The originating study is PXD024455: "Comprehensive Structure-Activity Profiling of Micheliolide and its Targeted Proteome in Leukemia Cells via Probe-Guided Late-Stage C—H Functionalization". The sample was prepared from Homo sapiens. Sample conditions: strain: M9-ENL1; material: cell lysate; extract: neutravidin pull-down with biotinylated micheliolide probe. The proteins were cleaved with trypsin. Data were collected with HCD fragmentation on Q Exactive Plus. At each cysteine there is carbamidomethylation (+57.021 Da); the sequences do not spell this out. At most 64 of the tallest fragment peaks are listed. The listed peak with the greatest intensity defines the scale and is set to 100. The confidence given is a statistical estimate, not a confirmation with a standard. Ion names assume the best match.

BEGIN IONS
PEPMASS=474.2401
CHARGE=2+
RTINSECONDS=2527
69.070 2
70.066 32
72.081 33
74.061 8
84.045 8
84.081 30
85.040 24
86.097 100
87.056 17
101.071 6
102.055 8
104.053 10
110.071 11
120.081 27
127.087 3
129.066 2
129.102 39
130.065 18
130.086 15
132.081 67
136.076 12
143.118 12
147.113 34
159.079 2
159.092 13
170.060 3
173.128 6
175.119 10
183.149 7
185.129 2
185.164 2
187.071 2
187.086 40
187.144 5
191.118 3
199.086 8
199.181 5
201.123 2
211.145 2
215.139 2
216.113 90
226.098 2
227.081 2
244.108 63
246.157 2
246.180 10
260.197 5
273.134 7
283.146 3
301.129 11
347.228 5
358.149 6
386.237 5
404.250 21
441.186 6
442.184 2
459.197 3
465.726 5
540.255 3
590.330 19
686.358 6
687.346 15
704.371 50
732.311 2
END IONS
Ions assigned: 147.113 y1 +K, 246.180 y2 +V, 347.228 y3 +T, 404.250 y4 +G, 590.330 y5 +W, 704.371 y6 +N, 244.108 b2 +GW, 358.149 b3 +N, 129.102 y1-H2O, 130.086 y1-NH3, 386.237 y4-H2O, 686.358 y6-H2O, 687.346 y6-NH3, 226.098 b2-H2O, 216.113 a2, 465.726 prec-NH3++, 173.128 int TV-CO, 201.123 int TV, 273.134 int WN-CO, 301.129 int WN, 459.197 int NWGT, 72.081 immonium V, 74.061 immonium T, 84.081 immonium K-NH3, 87.056 immonium N, 159.092 immonium W
Ranking:
* GWNWGTVK 99%
Elemental formula: C45H62N12O11
Monoisotopic mass: 946.4661 Da
Mass error: -0.5 ppm
Explained intensity: 53%
Measured neutral mass: 946.466 Da
Order not fixed by the main ion series: G1-W2